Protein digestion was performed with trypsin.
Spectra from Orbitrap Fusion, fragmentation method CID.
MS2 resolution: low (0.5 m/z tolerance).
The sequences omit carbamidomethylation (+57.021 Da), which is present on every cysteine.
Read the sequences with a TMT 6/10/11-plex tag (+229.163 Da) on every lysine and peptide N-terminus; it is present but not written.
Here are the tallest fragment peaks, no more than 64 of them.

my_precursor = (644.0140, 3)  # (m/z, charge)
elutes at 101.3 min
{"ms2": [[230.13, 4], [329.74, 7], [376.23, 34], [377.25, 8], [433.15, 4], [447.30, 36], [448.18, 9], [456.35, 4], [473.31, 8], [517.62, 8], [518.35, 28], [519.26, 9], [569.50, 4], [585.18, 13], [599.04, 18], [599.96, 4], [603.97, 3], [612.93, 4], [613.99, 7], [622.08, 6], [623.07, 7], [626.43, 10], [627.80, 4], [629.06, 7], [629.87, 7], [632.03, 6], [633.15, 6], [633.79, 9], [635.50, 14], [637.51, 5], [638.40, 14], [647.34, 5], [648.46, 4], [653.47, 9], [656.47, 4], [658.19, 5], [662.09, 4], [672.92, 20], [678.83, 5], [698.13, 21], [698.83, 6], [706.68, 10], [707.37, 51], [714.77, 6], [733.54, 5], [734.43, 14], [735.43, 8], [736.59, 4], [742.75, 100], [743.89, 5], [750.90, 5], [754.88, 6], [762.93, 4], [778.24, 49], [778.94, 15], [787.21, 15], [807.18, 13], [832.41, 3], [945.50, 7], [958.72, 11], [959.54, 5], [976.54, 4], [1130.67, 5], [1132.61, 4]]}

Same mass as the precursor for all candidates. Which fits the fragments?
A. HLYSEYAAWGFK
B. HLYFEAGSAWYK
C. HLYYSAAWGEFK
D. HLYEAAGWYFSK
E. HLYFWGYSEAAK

E, HLYFWGYSEAAK. Ion matches (b and y): 2 for A, 2 for B, 6 for C, 4 for D and 11 for E.

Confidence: very high
Interpreted peaks:
* 376.23 = y1
* 377.25 = y1 isotope
* 447.30 = y2
* 448.18 = y2 isotope
* 517.62 = b6²⁺
* 518.35 = y3
* 519.26 = y3 isotope
* 599.04 = b7²⁺
* 635.50 = y9-H2O²⁺
* 638.40 = prec-H2O³⁺
* 647.34 = y4
* 698.13 = b9-H2O²⁺
* 706.68 = b9²⁺
* 734.43 = y5
* 735.43 = y5 isotope
* 742.75 = b10²⁺
* 778.24 = b11²⁺
* 976.54 = b5